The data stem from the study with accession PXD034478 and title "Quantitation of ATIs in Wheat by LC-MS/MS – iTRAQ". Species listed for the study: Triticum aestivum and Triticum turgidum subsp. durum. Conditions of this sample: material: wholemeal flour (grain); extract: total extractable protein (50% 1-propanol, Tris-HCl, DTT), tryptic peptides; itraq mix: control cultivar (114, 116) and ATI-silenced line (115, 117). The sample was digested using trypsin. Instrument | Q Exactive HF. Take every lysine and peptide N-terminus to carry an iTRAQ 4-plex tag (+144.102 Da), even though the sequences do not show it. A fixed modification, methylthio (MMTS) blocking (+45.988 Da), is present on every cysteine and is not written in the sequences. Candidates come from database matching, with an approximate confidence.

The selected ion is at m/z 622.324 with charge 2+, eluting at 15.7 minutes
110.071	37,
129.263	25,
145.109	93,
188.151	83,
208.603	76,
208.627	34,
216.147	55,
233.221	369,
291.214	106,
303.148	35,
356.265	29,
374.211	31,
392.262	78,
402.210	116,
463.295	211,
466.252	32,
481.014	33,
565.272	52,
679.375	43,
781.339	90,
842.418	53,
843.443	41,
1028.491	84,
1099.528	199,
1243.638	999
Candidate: AGEYTDATK
Confidence: confident
Modifications: only the fixed ones
Share of listed intensity explained: 68%
Bond coverage: 6 of 8
Neutral mass: 1242.633 Da
Interpreted peaks: intact tag at 145.109, a1 at 188.151, b1 at 216.147, y1 at 291.214, a3 at 374.211, y2 at 392.262, b3 at 402.210, y3 at 463.295, b4 at 565.272, y5 at 679.375, b6 at 781.339, y8 at 1028.491, parent at 1243.638